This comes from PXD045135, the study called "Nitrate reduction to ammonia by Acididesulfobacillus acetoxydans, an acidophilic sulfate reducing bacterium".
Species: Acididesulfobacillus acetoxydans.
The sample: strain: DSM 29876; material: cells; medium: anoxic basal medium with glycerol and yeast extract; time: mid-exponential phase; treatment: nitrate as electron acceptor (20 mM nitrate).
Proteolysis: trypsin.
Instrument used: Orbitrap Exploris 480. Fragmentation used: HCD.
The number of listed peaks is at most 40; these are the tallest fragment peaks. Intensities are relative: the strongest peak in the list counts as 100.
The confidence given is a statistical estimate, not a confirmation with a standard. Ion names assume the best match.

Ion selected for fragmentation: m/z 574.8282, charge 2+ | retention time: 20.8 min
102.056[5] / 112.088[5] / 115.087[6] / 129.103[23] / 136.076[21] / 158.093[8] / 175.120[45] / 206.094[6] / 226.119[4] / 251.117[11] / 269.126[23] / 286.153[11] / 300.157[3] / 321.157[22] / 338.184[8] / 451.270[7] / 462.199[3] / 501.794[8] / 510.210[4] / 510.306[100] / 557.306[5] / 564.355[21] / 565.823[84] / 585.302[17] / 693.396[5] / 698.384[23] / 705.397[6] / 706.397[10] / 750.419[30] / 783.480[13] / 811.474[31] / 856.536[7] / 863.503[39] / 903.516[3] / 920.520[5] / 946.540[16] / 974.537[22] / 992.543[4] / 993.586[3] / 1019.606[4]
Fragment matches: 175.120 is y1 +R | 338.184 is y2 +Y | 451.270 is y3 +I | 564.355 is y4 +L | 693.396 is y5 +E | 750.419 is y6 +G | 863.503 is y7 +L | 1019.606 is y8 +R | 510.306 is y8++ | 286.153 is b2 +ER | 585.302 is b5 +LGE | 698.384 is b6 +L | 811.474 is b7 +I | 974.537 is b8 +Y | 158.093 is y1-NH3 | 321.157 is y2-NH3 | 501.794 is y8-NH3++ | 269.126 is b2-NH3 | 102.056 is a1 | 557.306 is a5 | 783.480 is a7 | 946.540 is a8 | 565.823 is prec-H2O++ | 300.157 is internal LGE | 112.088 is imm(R-NH3) | 136.076 is imm(Y)
Interpretation: ERLGELIYR (confidence 0.99)
Theoretical neutral mass: 1147.6350 Da
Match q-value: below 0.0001